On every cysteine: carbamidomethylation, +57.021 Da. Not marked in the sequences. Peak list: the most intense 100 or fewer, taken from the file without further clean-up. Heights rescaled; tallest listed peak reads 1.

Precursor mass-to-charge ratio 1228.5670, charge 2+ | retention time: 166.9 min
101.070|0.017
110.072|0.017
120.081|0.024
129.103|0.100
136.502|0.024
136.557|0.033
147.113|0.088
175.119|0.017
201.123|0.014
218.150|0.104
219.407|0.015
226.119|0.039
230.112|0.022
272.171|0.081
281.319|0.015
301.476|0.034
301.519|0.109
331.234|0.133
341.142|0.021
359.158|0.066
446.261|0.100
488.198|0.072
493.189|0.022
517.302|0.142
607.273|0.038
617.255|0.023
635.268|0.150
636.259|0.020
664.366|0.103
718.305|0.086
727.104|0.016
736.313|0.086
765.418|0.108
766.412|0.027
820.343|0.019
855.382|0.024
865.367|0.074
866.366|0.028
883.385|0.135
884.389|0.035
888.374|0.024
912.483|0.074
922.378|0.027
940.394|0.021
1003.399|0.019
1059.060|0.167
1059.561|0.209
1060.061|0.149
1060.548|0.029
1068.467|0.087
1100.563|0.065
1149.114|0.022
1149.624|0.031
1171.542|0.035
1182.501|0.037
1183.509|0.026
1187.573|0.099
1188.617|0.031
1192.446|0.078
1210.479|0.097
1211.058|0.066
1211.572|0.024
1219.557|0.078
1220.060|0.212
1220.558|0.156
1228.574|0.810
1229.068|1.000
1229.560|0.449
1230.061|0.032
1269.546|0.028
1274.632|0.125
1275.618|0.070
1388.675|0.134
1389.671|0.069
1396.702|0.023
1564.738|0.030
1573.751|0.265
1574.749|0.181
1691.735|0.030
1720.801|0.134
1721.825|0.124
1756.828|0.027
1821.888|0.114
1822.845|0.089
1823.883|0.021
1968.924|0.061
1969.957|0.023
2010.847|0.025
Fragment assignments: 101.07 (imm(Q)) | 120.08 (imm(F)) | 129.10 (y1-H2O) | 147.11 (y1) | 201.12 (y2-NH3) | 218.15 (y2) | 226.12 (b2-H2O) | 331.23 (y3) | 341.14 (b3-H2O) | 359.16 (b3) | 446.26 (y4) | 488.20 (b4) | 493.19 (DEFT internal) | 517.30 (y5) | 607.27 (a5) | 617.26 (b5-H2O) | 635.27 (b5) | 664.37 (y6) | 718.31 (b6-H2O) | 736.31 (b6) | 765.42 (y7) | 865.37 (b7-H2O) | 866.37 (b7-H2O iso1) | 883.39 (b7) | 884.39 (b7 iso1) | 888.37 (b16-NH3++) | 912.48 (y8) | 922.38 (b8-H2O) | 940.39 (b8) | 1068.47 (b9) | 1100.56 (y10) | 1182.50 (b10) | 1183.51 (b10 iso1) | 1187.57 (y11) | 1219.56 (p-H2O++) | 1220.06 (p-NH3++) | 1220.56 (p-NH3++ iso1) | 1228.57 (p++) | 1229.07 (p++ iso1) | 1229.56 (p++ iso2) | 1230.06 (p++ iso3) | 1269.55 (b11) | 1274.63 (y12) | 1388.68 (y13) | 1389.67 (y13 iso1) | 1573.75 (y15) | 1574.75 (y15 iso1) | 1691.74 (b15) | 1720.80 (y16) | 1821.89 (y17) | 1968.92 (y18) | 2010.85 (b18)
Candidate peptides:
1. DKDEFTFGQNSSSTFTFADLAK (99%)
Mods: none; Molecular formula: C109H158N26O39; Precursor error: +0.6 ppm; Explained intensity: 77%; Backbone bonds with an ion: 18 of 21; Taxon: Gallus gallus; Measured neutral mass: 2455.119 Da

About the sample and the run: Digestion was done with trypsin. Mass spectrometer Q Exactive, fragmentation HCD.